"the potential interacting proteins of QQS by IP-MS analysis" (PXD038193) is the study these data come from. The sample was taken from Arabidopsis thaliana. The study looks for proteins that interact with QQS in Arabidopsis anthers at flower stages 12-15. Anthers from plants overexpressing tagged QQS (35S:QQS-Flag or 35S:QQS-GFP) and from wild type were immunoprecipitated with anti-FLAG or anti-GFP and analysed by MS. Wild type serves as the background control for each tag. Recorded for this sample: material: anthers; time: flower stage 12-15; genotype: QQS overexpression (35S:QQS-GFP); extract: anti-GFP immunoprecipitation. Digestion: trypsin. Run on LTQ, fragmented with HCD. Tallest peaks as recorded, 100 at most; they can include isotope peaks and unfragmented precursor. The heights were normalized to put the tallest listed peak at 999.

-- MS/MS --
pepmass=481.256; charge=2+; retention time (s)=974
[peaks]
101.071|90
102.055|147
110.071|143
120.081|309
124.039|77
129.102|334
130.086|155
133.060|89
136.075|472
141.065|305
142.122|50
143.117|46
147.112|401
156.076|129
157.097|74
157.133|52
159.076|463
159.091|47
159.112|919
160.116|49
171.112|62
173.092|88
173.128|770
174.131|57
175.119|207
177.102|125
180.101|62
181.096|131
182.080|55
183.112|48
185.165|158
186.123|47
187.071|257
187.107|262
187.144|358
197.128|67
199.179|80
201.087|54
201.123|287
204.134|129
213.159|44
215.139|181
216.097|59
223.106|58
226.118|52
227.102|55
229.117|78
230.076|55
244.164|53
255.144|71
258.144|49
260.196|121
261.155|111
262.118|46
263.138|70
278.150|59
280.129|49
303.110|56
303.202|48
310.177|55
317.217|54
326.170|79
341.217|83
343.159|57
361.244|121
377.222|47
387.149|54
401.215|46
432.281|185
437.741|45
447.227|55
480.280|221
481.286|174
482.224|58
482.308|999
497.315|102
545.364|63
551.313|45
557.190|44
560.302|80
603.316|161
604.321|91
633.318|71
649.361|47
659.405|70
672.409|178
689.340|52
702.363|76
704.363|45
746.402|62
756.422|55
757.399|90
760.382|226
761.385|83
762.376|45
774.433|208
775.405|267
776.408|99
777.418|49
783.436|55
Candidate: SVATPEVMK
Certainty: probable
Modifications: none
Elemental formula: C41H72N10O14S
Calculated mass: 960.4950 Da
Matched intensity: 24%
Bond coverage: 7 of 8
Observed mass: 960.497 Da
Assignments: y1 at 147.112, y2 at 278.150, y3 at 377.222, y5 at 603.316, y6 at 704.363, y7 at 775.405, y8++ at 437.741, b2 at 187.107, b3 at 258.144, y1-H2O at 129.102, y1-NH3 at 130.086, a2 at 159.112, internal-PEV at 326.170, imm. E at 102.055, a2 13C at 160.116, y5 13C at 604.321, y7 13C at 776.408, y7 13C2 at 777.418
Likely interfering peptide: GEDNLATLK, 2+, precursor 480.75. Ions: b2 at 187.071, y2 at 260.196, y3 at 361.244, y4 at 432.281, y5 at 545.364, y6 at 659.405, y7 at 774.433